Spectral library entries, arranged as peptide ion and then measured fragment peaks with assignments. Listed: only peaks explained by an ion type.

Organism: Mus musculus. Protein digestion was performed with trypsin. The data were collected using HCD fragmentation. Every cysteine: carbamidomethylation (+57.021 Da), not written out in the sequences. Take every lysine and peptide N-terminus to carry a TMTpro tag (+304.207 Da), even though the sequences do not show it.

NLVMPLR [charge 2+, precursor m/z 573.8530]
158.093   58 <y(1)-NH3>
175.119   827 <y(1)>
183.149   112 <int PL-CO>
211.144   125 <int PL>
271.176   69 <y(2)-NH3>
368.229   489 <y(3)-NH3>
385.256   168 <y(3)>
419.257   168 <b(1)>
499.269   113 <y(4)-NH3>
504.347   69 <a(2)>
516.296   107 <y(4)>
532.341   289 <b(2)>
564.849   104 <precursor-H2O^2>
565.340   134 <precursor-NH3^2>
603.415   53 <a(3)>
615.363   106 <y(5)>
631.410   611 <b(3)>
728.447   131 <y(6)>
734.455   57 <a(4)>
762.450   999 <b(4)>
859.504   66 <b(5)>
944.592   50 <a(6)>
972.592   207 <b(6)>
Confidence in the match: firm

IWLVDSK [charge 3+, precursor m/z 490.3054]
159.092   101 <Imm-W>
175.071   56 <int DS-CO>
187.108   35 <int VD-CO>
203.066   32 <int DS>
215.103   77 <int VD>
269.680   37 <y(2)^2>
305.215   60 <whole tag>
318.188   30 <y(3)-H2O^2>
390.304   63 <a(1)>
418.299   372 <b(1)>
451.320   290 <y(1)>
520.343   20 <y(2)-H2O>
538.352   464 <y(2)>
576.384   55 <a(2)>
604.377   892 <b(2)>
635.369   149 <y(3)-H2O>
653.378   837 <y(3)>
689.468   84 <a(3)>
717.461   999 <b(3)>
734.438   49 <y(4)-H2O>
752.448   156 <y(4)>
816.531   67 <b(4)>
931.558   32 <b(5)>
Confidence in the match: firm

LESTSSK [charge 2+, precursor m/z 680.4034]
305.213   555 <whole tag>
390.304   297 <a(1)>
418.299   655 <b(1)>
451.321   999 <y(1)>
538.353   377 <y(2)>
547.342   557 <b(2)>
625.385   408 <y(3)>
634.374   339 <b(3)>
671.396   395 <precursor-H2O^2>
726.433   293 <y(4)>
735.422   316 <b(4)>
813.465   594 <y(5)>
822.455   268 <b(5)>
909.478   335 <b(6)>
942.507   614 <y(6)>
Confidence in the match: firm